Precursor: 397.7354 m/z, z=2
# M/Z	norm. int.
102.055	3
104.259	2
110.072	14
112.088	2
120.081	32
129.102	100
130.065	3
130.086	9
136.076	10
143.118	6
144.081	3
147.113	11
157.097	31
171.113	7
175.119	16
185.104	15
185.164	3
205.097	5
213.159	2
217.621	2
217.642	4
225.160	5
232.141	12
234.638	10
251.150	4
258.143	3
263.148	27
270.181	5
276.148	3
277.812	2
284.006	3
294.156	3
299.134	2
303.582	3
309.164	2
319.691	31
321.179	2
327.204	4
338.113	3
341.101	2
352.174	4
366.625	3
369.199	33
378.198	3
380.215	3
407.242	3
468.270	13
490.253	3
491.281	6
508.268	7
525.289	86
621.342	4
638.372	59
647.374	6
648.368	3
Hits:
1) GVLGVHGR (99%)
Molecular formula: C34H59N13O9 | Calculated mass: 793.4559 Da | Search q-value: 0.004 | Source protein: Large ribosomal subunit protein uL14 (H312_01879, A0A059F171) | Organism: Anncaliia algerae | Order not fixed by the main ion series: G1-V2
Identified fragments:
110.07  H immonium
112.09  R-NH3 immonium
129.10  a_2
143.12  int. LG-CO
157.10  b_2
171.11  int. LG
175.12  y_1
185.16  int. VL-CO
213.16  int. VL
232.14  y_2
234.64  y_4++
263.15  y_5++
270.18  b_3
294.16  int. GVH
319.69  y_6++
327.20  b_4
352.17  y_3-NH3
369.20  y_3
407.24  int. LGVH
468.27  y_4
508.27  y_5-NH3
525.29  y_5
621.34  y_6-NH3
638.37  y_6

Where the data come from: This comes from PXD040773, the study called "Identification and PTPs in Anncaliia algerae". The material is from Anncaliia algerae. Sample conditions: material: purified polar tubes from germinated spores; extract: 2.5% SDS extract. Protease: trypsin. MS instrument: Q Exactive HF | fragmentation: HCD.